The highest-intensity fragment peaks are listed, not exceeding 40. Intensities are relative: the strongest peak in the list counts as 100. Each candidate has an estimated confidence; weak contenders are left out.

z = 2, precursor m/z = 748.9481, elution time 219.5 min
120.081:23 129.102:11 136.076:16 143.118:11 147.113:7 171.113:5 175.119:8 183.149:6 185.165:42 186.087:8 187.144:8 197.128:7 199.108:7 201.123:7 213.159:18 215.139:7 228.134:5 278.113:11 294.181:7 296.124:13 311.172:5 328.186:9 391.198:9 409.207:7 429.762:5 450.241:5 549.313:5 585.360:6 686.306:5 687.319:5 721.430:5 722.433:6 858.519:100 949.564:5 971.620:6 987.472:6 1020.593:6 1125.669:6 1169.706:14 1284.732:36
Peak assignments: y1 +R (175.12), y4 +AFG (450.24), y5 +V (549.31), y8 +PVI (858.52), y8^2 (429.76), y11 +PTL (1169.71), y11^2 (585.36), y12 +S[Formyl] (1284.73), b2 +VI (213.16), b3 +S[Formyl] (328.19), a2 (185.17), internal VA-CO (143.12), internal VA (171.11), internal TL-CO (187.14), internal PV (197.13), internal PT (199.11), internal TL (215.14), F immonium (120.08)
Leading candidate: VIS[Formyl]PTLPVIVAFGR
How sure: 90%
PTMs: formylation on S3 | Matched intensity: 66% | Cleavages seen: 6 of 13 | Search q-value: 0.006 | Precursor neutral mass: 1495.882 Da | Residues the ladder does not order: V1-I2, P4-L6, P7-I9, A11-G13

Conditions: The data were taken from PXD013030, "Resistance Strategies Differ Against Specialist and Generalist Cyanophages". The sample: organism: Synechococcus; treatment: cyanophage infection. Proteins were proteolysed with trypsin. Fragmentation was carried out by HCD, with Q Exactive as the instrument.